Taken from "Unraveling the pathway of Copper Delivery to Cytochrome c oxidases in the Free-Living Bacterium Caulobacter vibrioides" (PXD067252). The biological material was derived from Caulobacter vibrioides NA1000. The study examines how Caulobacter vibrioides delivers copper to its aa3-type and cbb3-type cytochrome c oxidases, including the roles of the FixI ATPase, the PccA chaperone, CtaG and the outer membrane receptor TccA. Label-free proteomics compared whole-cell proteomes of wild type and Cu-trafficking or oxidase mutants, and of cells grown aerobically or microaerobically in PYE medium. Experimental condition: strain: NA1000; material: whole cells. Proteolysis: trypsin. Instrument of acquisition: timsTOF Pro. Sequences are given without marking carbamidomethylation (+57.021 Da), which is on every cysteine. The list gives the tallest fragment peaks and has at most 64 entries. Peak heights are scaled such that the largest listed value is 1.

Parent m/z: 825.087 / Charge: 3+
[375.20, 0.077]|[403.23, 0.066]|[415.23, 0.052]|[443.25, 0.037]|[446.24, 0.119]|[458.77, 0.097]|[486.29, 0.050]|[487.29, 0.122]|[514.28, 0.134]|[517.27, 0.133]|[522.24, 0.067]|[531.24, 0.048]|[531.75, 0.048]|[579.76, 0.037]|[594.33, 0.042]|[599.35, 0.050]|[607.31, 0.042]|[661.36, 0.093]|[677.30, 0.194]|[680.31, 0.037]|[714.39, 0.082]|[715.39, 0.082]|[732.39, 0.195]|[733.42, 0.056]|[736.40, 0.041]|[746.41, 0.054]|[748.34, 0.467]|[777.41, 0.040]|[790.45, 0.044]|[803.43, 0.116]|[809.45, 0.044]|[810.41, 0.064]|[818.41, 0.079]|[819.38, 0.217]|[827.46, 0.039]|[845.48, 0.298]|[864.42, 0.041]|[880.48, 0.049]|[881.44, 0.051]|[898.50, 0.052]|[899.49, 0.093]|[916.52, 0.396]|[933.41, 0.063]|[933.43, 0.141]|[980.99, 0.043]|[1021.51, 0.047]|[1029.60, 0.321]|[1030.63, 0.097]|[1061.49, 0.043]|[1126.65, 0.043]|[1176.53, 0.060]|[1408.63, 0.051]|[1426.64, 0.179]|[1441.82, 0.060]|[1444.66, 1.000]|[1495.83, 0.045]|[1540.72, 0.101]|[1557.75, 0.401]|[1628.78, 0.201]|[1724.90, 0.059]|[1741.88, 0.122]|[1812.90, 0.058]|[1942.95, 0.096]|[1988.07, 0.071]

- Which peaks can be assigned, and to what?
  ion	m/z
y3 +AER	375.20
y4 +A	446.24
y5 +A	517.27
y6 +C	677.30
y7 +A	748.34
y8 +A	819.38
y9 +N	933.43
y10 +Q	1061.49
y10++	531.24
y14	1444.66
y15 +L	1557.75
y16 +A	1628.78
y17 +L	1741.88
y18 +A	1812.90
b4	415.23
b5 +V	514.28
b6 +F	661.36
b7 +A	732.39
b8 +L	845.48
b9 +A	916.52
b10 +L	1029.60
b11 +P	1126.65
y10-H2O++	522.24
y11-NH3++	579.76
y14-H2O	1426.64
y15-NH3	1540.72
y19-NH3	1942.95
y20-NH3++	1021.51
b7-H2O	714.39
b8-H2O	827.46
b9-H2O	898.50
internal-FALA	403.23

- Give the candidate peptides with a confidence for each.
  LATEVFALALPATNQNAACAAAER
Estimated probability: 99%

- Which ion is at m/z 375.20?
  m/z 375.20 is identified as y3, representing the last 3 residues (AER), charge 1+.

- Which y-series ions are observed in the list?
  y3, y4, y5, y6, y7, y8, y9, y10, y14, y15, y16, y17 and y18.